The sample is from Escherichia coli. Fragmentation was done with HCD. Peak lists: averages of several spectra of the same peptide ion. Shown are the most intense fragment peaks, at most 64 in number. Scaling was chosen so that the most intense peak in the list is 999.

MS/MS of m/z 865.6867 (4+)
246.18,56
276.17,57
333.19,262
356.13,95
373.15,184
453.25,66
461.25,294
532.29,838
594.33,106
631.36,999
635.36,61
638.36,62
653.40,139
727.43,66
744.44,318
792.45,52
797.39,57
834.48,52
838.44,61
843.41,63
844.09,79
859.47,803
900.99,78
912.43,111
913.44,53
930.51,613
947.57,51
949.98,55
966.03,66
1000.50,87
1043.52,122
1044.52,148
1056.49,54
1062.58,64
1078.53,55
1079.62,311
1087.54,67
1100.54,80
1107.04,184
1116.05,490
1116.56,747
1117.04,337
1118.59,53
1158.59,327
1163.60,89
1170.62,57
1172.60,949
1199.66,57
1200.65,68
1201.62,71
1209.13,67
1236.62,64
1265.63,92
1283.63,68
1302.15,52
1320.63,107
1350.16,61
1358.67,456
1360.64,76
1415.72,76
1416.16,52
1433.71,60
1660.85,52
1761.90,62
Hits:
#1 AGTVRDDAGSLGGYLNLTHTSSGLWADIVAQGTR [confident]
Chemical formula: C148H235N45O51
Identified fragments: 631.36 [y6], 1172.60 [b24²⁺], 532.29 [y5], 859.47 [y8], 1116.56 [b23²⁺+i], 930.51 [y9], 1116.05 [b23²⁺], 1358.67 [b27²⁺], 744.44 [y7], 461.25 [y4], 333.19 [y3], 373.15 [internal-WAD], 1107.04 [b23-H2O²⁺], 1044.52 [y30³⁺], 1043.52 [b11], 912.43 [b10-H2O], 1320.63 [b14], 1265.63 [b25²⁺], 1163.60 [b24-H2O²⁺], 1000.50 [b20²⁺], 1100.54 [b12], 844.09 [b25³⁺], 1415.72 [b15-H2O], 1209.13 [y23²⁺], 1087.54 [b22²⁺], 453.25 [internal-LTHT], 727.43 [y7-NH3], 843.41 [b9], 1761.90 [b18], 1350.16 [b27-NH3²⁺], 1433.71 [b15], 276.17 [y2], 949.98 [b19²⁺], 1078.53 [b22-H2O²⁺], 913.44 [b10-H2O+i], 1660.85 [b17]